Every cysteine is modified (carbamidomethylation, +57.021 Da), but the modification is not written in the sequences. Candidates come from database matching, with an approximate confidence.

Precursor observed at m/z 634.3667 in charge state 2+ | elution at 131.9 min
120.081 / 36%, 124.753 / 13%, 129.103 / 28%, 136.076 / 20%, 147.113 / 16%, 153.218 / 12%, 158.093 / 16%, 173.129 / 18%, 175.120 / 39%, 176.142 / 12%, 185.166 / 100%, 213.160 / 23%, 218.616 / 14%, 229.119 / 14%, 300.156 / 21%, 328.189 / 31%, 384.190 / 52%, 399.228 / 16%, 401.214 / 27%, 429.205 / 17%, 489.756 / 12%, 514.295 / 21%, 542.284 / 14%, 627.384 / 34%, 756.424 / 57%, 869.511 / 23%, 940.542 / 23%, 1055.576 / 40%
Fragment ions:
- y1, 175.12
- y3, 401.21
- y4, 514.30
- y5, 627.38
- y6, 756.42
- y7, 869.51
- y8, 940.54
- y9, 1055.58
- b2, 213.16
- b3, 328.19
- b4, 399.23
- y1-NH3, 158.09
- y3-NH3, 384.19
- a2, 185.17
- int. ID, 229.12
- int. IDA, 300.16
Candidates: {"VIDAIELLPER": "99%"}
Modified residues: none
Calculated monoisotopic mass: 1266.7184 Da
Bonds covered: 8 of 10
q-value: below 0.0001
From protein: RNA polymerase sigma factor FliA (fliA, B4EYK3)
Position in protein: 182-192
Taxon: Proteus mirabilis
Order not fixed by the main ion series: V1-I2, P9-E10

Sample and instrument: Species listed for the study: Candida albicans and Proteus mirabilis HI4320. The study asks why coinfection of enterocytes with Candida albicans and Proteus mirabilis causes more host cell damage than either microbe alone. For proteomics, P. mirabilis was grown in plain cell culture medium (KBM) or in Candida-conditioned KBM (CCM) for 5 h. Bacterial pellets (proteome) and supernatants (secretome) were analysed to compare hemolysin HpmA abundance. Experimental condition: strain: HI4320; medium: KBM cell culture medium; treatment: none (unconditioned medium); time: 5 h. Digested with trypsin. MS instrument: Q Exactive HF.